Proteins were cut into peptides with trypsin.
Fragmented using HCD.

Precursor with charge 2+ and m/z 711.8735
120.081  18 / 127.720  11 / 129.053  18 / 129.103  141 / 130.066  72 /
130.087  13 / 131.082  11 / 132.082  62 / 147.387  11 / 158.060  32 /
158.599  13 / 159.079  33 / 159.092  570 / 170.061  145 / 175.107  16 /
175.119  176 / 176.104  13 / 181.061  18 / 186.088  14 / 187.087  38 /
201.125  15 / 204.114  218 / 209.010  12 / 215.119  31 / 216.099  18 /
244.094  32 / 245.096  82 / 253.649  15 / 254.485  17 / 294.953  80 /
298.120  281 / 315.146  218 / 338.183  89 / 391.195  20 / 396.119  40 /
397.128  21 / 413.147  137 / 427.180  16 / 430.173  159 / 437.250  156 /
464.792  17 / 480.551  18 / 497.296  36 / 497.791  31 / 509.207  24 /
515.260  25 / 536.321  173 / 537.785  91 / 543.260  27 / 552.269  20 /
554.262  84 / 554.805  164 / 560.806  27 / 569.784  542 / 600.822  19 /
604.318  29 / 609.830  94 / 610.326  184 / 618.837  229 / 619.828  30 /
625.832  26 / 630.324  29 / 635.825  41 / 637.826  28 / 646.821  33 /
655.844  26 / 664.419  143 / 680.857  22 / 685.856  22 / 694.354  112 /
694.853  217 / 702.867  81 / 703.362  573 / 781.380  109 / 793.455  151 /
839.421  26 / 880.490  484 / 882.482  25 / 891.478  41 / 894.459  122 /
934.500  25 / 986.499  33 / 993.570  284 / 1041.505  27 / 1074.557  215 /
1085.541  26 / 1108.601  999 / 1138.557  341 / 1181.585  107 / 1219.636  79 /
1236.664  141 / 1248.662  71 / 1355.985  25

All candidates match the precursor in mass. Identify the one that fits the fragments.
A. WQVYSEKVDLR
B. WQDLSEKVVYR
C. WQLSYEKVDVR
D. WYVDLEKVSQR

(B)
Totals of matched b and y ions: 6 for A, 17 for B, 7 for C and 3 for D.

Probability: 99%
Interpreted peaks:
159.092 imm W
175.119 y1
201.125 LS internal
216.099 QD-CO internal
244.094 QD internal
298.120 b2-NH3
315.146 b2
338.183 y2
413.147 b3-NH3
430.173 b3
437.250 y3
497.296 y8(2+)
515.260 a4
536.321 y4
543.260 b4
554.805 y9(2+)
609.830 y10-H2O(2+)
610.326 y10-NH3(2+)
618.837 y10(2+)
664.419 y5
702.867 p-H2O(2+)
703.362 p-NH3(2+)
793.455 y6
880.490 y7
986.499 b8
993.570 y8
1108.601 y9
1219.636 y10-NH3
1236.664 y10